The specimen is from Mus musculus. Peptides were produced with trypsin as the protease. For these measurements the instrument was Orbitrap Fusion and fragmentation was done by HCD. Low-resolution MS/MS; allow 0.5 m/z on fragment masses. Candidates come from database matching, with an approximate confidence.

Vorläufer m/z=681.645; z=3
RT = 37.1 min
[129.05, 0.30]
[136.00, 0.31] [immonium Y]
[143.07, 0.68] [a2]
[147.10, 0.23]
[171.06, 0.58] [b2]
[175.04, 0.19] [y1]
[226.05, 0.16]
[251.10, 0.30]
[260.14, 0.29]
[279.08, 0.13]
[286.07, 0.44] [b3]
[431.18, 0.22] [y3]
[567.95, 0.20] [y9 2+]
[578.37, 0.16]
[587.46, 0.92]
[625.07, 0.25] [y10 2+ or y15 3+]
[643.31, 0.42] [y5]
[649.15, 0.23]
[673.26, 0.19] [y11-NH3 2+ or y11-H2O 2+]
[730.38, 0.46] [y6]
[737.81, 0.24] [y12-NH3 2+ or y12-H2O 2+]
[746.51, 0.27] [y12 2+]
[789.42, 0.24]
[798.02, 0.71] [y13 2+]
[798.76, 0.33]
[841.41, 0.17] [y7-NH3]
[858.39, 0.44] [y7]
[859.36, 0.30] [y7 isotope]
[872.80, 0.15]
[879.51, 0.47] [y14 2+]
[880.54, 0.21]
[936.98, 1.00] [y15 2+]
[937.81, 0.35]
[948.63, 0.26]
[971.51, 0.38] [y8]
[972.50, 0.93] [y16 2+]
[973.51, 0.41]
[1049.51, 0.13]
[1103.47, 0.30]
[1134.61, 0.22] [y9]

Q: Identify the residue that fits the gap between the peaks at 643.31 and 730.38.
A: A gap of 87.07 fits serine (S), residue mass 87.03.

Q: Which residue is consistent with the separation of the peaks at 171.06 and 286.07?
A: Delta = 115.01; match: aspartate (D) (residue mass 115.03).

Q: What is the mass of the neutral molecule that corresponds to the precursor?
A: Computed: 2041.913 Da. Method: (m/z − 1.00728) × 3.

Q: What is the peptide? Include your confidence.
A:
1) VADYCENNYIQSPDKQR - 99%

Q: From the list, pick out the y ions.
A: y1, y3, y5, y6, y7, y8, y9, y12, y13, y14, y15 and y16.

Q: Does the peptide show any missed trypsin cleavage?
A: 1 (after K15).

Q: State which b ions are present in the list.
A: b2 and b3.

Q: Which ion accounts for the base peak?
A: For m/z 936.98, the assignment is y15 2+: the last 15 residues (DYCENNYIQSPDKQR), charge 2+.